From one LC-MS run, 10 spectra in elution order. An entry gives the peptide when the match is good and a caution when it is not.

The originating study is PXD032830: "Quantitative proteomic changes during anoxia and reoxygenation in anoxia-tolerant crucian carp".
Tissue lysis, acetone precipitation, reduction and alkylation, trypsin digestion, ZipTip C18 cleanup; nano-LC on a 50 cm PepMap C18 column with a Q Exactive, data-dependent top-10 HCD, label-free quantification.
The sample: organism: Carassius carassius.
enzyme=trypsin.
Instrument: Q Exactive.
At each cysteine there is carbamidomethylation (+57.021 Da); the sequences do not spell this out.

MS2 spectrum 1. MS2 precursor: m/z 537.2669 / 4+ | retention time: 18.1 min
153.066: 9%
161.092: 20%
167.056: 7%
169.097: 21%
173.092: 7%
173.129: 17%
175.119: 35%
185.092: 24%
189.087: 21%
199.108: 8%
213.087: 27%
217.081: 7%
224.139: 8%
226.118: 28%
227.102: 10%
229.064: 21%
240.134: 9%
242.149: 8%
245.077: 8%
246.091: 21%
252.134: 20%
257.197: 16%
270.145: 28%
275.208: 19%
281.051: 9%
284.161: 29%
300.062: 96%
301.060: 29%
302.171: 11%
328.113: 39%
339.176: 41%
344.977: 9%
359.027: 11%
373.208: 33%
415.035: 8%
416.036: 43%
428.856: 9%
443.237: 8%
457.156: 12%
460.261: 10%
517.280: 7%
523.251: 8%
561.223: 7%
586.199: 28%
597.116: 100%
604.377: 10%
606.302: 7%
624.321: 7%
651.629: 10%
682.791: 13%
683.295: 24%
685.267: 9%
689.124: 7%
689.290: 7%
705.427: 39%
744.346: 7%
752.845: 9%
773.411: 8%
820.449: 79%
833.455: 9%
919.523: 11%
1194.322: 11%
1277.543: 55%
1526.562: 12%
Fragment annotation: a2 161.092, b2 189.087, internal APA 240.134, internal PAT-H2O 252.134, y2-H2O 257.197, internal PAT 270.145, y2 275.208, b3-H2O 284.161, b3 302.171, internal PDD 328.113, b4 373.208, internal PDDE 457.156, y8^2 460.261, internal PDDEE 586.199, y5 604.377, internal PDDEEV 685.267, y6 705.427, y13-NH3^2 744.346, y7 820.449, y8 919.523
Top candidate: TSIAPATPDDEEVDTSNKKK (prob. 90%)
Calculated monoisotopic mass: 2145.0437 Da | Intensity explained: 35% | Bond coverage: 8 of 19 | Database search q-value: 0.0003

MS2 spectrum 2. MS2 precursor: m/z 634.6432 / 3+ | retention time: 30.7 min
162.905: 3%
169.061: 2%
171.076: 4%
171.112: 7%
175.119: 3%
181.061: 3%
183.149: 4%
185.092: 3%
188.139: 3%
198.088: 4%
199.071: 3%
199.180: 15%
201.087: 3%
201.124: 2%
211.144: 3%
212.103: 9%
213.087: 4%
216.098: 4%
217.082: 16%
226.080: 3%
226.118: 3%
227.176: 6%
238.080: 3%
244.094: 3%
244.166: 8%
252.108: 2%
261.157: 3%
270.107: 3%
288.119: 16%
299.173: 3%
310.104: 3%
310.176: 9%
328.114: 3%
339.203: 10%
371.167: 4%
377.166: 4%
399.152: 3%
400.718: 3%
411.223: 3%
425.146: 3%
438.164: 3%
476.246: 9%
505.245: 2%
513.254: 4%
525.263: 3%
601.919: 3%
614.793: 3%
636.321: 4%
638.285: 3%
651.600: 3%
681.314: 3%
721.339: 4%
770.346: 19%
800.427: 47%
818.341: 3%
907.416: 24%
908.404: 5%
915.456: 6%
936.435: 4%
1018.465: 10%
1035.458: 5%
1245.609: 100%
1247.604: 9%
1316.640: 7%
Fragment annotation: b2 171.112, internal SEA-H2O 270.107, internal SEA 288.119, b3 299.173, y2 310.176, internal PLQ 339.203, y6-NH3^2 377.166, y3 411.223, y4 525.263, y10-NH3^2 614.793, y5-H2O 638.285, internal PLQHNM 721.339, y6 770.346, y7 907.416, y8 1035.458, y10 1245.609, y11 1316.640
Top candidate: LGQSEAAPLQHNMNTYK (prob. 99%)
Calculated monoisotopic mass: 1900.9101 Da | Intensity explained: 47% | Bond coverage: 10 of 16 | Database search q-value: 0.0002

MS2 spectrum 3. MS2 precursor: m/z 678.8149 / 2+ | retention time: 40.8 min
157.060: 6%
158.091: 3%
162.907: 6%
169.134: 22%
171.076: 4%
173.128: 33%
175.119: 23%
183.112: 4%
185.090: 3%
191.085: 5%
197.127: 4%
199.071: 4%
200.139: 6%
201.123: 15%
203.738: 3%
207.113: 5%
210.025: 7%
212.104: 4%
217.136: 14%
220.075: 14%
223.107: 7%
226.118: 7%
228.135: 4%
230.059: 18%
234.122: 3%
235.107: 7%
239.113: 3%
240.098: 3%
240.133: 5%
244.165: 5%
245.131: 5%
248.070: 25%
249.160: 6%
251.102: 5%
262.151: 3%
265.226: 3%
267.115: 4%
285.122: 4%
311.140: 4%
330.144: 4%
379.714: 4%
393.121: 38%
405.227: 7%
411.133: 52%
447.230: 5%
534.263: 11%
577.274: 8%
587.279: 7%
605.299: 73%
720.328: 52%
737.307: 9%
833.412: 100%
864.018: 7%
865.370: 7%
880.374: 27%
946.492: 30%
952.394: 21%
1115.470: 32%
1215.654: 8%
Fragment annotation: y1-NH3 158.091, y1 175.119, a2 220.075, internal SY-CO 223.107, b2-H2O 230.059, b2 248.070, internal SY 251.102, y2 262.151, b3-H2O 393.121, b3 411.133, y4 447.230, y5 534.263, y6 605.299, y7 720.328, y8 833.412, y9 946.492
Top candidate: CSYILDASGQSR (prob. 99%)
Calculated monoisotopic mass: 1355.6140 Da | Intensity explained: 57% | Bond coverage: 9 of 11 | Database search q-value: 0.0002

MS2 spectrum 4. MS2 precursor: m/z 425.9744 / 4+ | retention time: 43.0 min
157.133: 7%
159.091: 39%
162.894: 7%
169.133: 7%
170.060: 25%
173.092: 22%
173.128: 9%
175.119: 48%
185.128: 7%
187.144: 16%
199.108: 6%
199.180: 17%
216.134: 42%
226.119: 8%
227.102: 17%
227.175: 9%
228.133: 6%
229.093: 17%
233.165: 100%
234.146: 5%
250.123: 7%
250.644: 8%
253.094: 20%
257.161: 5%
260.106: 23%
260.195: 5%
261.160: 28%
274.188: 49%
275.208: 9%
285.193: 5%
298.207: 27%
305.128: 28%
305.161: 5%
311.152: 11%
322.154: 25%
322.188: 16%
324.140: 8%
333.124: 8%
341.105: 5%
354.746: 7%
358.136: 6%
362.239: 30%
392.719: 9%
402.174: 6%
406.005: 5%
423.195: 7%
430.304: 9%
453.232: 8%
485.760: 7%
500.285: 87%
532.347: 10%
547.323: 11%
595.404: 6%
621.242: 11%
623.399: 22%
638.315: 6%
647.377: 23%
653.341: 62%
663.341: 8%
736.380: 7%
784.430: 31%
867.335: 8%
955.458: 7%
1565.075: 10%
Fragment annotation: imm W 159.091, a2 233.165, b2 261.160, y2 275.208, internal NNE 358.136, y3 362.239, y7^2 392.719, y8^2 485.760, y5 532.347, y6 647.377, y7 784.430
Top candidate: IFINNEWHDAVSKK (prob. 70%); or LFINNEWHDAVSKK (prob. 25%)
Leucine and isoleucine cannot be told apart here.

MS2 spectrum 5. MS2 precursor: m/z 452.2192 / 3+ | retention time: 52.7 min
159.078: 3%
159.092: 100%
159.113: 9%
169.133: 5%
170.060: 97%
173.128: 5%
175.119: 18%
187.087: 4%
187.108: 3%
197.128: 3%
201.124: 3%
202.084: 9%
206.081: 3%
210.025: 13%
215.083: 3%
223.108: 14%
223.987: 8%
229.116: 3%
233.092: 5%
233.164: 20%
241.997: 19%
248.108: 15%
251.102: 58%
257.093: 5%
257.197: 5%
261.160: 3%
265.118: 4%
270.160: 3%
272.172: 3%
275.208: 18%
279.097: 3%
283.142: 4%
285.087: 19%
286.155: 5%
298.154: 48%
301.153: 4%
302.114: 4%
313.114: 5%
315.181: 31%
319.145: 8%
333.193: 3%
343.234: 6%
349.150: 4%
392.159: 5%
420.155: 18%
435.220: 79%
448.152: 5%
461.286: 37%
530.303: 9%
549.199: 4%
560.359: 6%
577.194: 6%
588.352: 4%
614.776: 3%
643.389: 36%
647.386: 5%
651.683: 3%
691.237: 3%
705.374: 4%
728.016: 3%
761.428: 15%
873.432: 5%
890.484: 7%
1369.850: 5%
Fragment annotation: imm W 159.092, y2-H2O 257.197, y4-NH3^2 272.172, y2 275.208, internal NSV-H2O 283.142, internal NSV 301.153, b2 302.114, y3 461.286, y4 560.359, y5 647.386, b5-NH3 691.237, y6 761.428, y7-NH3 873.432, y7 890.484
Top candidate: WDYENSVWKK (prob. 99%)
Calculated monoisotopic mass: 1353.6354 Da | Intensity explained: 25% | Bond coverage: 7 of 9 | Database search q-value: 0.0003

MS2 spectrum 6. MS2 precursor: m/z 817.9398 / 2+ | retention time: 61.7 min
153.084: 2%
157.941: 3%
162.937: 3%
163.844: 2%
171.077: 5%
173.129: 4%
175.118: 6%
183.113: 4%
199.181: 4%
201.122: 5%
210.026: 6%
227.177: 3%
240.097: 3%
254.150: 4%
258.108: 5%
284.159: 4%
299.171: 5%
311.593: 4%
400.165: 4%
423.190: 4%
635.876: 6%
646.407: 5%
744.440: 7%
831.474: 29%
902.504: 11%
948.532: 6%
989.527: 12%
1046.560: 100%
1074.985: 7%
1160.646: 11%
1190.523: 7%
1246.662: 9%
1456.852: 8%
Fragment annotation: a2 173.129, y1 175.118, b2-H2O 183.113, b2 201.122, y7 744.440, y8 831.474, y9 902.504, y10 989.527, y11 1046.560, y13 1246.662
Top candidate: LSSTSLGSASSIQAAVR (prob. 99%)
Calculated monoisotopic mass: 1633.8635 Da | Intensity explained: 63% | Bond coverage: 8 of 16 | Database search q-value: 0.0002

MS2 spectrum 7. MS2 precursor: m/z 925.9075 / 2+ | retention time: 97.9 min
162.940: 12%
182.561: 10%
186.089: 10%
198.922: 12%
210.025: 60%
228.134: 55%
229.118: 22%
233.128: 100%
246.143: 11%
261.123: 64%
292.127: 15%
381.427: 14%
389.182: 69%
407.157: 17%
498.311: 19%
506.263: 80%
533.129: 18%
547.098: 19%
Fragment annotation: b2 229.118, y2 292.127, y3 407.157
Top candidate: VESLTGFSHEELDDSW (prob. 60%); or none of these (prob. 40%)

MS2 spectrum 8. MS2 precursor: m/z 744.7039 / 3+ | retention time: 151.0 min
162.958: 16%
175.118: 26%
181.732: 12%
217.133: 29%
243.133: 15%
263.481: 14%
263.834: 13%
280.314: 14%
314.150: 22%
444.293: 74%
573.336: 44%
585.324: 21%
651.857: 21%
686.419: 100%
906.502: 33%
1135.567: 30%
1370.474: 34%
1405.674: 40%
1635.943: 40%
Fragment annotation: y1 175.118, a2 217.133, internal EL 243.133, b3-H2O 314.150, y4 444.293, y5 573.336, y6 686.419, y8 906.502, y10 1135.567
Top candidate: PFSELYFNVDNGYLEGLVR (prob. 90%)
Calculated monoisotopic mass: 2231.0899 Da | Intensity explained: 62% | Bond coverage: 6 of 18 | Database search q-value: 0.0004

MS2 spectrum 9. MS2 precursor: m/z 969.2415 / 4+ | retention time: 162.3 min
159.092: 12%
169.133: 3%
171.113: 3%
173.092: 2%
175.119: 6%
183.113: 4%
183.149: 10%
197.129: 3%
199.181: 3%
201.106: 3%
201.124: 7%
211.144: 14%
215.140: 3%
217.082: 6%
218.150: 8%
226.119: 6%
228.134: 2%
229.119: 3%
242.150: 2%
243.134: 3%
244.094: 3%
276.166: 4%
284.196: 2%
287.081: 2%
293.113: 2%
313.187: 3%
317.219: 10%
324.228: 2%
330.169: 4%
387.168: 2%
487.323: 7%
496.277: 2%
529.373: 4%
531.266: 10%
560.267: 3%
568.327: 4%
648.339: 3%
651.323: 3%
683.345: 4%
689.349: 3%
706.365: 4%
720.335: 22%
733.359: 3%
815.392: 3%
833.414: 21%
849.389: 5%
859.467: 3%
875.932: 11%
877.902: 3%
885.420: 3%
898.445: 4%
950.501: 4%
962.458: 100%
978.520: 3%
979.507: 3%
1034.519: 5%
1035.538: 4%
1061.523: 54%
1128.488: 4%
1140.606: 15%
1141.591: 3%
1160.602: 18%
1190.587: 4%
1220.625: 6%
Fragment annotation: internal IG 171.113, internal PL-CO 183.149, y2-NH3 201.124, internal PL 211.144, internal IE-CO 215.140, y2 218.150, internal EV 229.119, internal IE 243.134, internal DQ 244.094, internal LIG 284.196, y3 317.219, internal PLI 324.228, internal PLIGD 496.277, y5 529.373, b9^2 531.266, b6 720.335, b7-H2O 815.392, b7 833.414, b8 962.458, y18^2 978.520, b9 1061.523, b10 1160.602
Top candidate: DGRDYIIEVVGCSMPLIGDQQDEDRALIADLVVAK (prob. 90%)
Calculated monoisotopic mass: 3872.9288 Da | Intensity explained: 63% | Bond coverage: 9 of 34 | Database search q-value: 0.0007

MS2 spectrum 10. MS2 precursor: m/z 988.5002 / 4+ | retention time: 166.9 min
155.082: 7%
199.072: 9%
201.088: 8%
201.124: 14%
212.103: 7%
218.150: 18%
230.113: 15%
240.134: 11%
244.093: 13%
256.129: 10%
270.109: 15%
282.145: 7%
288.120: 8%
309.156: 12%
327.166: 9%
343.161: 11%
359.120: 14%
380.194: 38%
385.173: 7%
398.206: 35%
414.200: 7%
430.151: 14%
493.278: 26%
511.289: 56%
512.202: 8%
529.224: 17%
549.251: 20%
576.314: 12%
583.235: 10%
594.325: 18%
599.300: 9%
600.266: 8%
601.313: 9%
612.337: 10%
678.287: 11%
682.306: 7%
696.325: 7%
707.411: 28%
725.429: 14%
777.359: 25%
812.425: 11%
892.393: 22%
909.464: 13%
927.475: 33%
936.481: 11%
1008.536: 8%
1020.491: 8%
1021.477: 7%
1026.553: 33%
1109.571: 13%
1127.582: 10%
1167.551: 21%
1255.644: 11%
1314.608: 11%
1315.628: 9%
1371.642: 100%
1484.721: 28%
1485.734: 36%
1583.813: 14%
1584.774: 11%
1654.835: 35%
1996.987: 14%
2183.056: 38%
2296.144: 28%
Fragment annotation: internal GP 155.082, internal AE 201.088, y2-NH3 201.124, internal TQ-H2O 212.103, y2 218.150, internal TQ 230.113, internal PAA 240.134, internal NE 244.093, b3 256.129, internal AES-H2O 270.109, internal AES 288.120, b4-H2O 309.156, b4 327.166, internal NEV 343.161, internal DNE 359.120, b5-H2O 380.194, b5 398.206, internal IADN 414.200, b6-H2O 493.278, b6 511.289, y5 549.251, b7-H2O 594.325, b7 612.337, y6 678.287, b8-H2O 707.411, b8 725.429, y7 777.359, y8 892.393, b10-H2O 909.464, b10 927.475, b11-H2O 1008.536, y9 1020.491, b11 1026.553, b12-H2O 1109.571, b12 1127.582, y10 1167.551, b13 1255.644, y11 1314.608, y12 1371.642, y13 1484.721, y13 13C 1485.734, y14 1583.813, y15 1654.835, y18 1996.987, y20 2183.056, y21 2296.144
Top candidate: TGPAAITLSDVTQAESLIADNEVAVIGFFKDVESEDAK (prob. 99%)
Calculated monoisotopic mass: 3949.9684 Da | Intensity explained: 85% | Bond coverage: 25 of 37 | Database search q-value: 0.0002